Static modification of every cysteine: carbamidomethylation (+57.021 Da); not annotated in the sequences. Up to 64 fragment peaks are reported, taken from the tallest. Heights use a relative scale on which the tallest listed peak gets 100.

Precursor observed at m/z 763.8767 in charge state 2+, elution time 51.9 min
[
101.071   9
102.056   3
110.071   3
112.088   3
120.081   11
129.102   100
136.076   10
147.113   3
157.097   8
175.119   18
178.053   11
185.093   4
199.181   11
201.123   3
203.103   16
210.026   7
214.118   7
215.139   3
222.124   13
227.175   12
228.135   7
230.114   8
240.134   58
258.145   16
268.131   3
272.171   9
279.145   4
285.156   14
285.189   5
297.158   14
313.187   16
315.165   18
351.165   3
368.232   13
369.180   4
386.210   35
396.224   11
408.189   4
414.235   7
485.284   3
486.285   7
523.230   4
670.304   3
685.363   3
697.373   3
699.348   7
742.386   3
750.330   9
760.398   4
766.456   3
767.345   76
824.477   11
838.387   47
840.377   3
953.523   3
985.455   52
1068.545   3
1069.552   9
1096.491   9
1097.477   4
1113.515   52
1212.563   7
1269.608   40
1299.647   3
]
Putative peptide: EKGVQFAPFSTCR
Estimated confidence: 0.99
Modified residues: only the fixed ones; Theoretical neutral mass: 1525.7347 Da; Error: +2.7 ppm; Matched intensity: 70%; Cleavages seen: 10 of 12; Measured neutral mass: 1525.739 Da
Explained peaks: 175.119 (y1+), 523.230 (y4+), 670.304 (y5+), 767.345 (y6+), 838.387 (y7+), 985.455 (y8+), 1113.515 (y9+), 1269.608 (y11+), 699.348 (y12++), 258.145 (b2+), 315.165 (b3+), 414.235 (b4+), 760.398 (b7+), 750.330 (y6-NH3+), 1096.491 (y9-NH3+), 240.134 (b2-H2O+), 297.158 (b3-H2O+), 396.224 (b4-H2O+), 742.386 (b7-H2O+), 102.056 (a1+), 129.102 (GV-CO internal), 157.097 (GV internal), 228.135 (VQ internal), 285.156 (GVQ internal), 285.189 (KGV internal), 101.071 (immonium Q), 112.088 (immonium R-NH3), 120.081 (immonium F)

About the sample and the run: The sample was prepared from Homo sapiens. Recorded for this sample: material: colon tissue; method: LC-MS/MS, Q Exactive HF. Protease for the digest: trypsin. Dissociation method: HCD.